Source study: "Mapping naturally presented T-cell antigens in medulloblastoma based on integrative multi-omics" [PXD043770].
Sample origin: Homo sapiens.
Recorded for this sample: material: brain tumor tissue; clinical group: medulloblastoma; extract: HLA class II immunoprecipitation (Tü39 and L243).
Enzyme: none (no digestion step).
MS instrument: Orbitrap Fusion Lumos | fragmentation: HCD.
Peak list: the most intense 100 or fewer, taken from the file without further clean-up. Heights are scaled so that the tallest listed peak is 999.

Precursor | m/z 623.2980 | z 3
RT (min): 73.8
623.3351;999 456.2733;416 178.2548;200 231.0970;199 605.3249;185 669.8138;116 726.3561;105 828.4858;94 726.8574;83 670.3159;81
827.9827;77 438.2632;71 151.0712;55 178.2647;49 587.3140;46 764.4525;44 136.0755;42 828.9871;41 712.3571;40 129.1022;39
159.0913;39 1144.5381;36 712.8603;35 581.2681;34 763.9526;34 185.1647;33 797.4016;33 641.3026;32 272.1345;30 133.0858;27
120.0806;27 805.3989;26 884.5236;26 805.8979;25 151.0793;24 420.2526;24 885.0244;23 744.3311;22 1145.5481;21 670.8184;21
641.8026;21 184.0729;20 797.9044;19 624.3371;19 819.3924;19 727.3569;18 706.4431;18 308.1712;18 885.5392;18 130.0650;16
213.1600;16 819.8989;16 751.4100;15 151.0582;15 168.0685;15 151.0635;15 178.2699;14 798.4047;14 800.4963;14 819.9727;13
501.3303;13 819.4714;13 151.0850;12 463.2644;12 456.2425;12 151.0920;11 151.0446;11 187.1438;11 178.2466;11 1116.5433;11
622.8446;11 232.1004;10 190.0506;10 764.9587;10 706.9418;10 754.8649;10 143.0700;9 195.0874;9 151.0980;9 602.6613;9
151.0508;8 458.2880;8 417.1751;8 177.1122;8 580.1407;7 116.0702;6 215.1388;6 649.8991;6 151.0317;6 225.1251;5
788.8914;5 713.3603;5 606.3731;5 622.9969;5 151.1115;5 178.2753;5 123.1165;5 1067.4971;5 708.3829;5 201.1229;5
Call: RDPPDYWTIHGLWPD
Conf.: confident, 99%
PTMs: none
Calculated monoisotopic mass: 1866.8689 Da
Mass error: +1.7 ppm
Matched intensity: 23%
Bond coverage: 8 of 14
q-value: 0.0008
From protein: Ribonuclease T2 (RNASET2, O00584)
Position in protein: 56-70
Taxon: Homo sapiens
Observed mass: 1866.872 Da
Order taken from the database: R1-D2, P3-D5, W7-I9, P14-D15
Peak assignments:
ion	m/z
Y immonium	136.0755
W immonium	159.0913
y2	231.0970
y2 isotope	232.1004
b2	272.1345
internal-IHG	308.1712
y3	417.1751
b5	581.2681
b10(2+)	641.3026
b10(2+) isotope	641.8026
b11(2+)	669.8138
b11(2+) isotope	670.3159
b11(2+) 2nd isotope	670.8184
b12(2+)	726.3561
b12(2+) isotope	726.8574
b12(2+) 2nd isotope	727.3569
b6	744.3311
b13(2+)	819.3924
b13(2+) isotope	819.8989
a9	1116.5433
b9	1144.5381
b9 isotope	1145.5481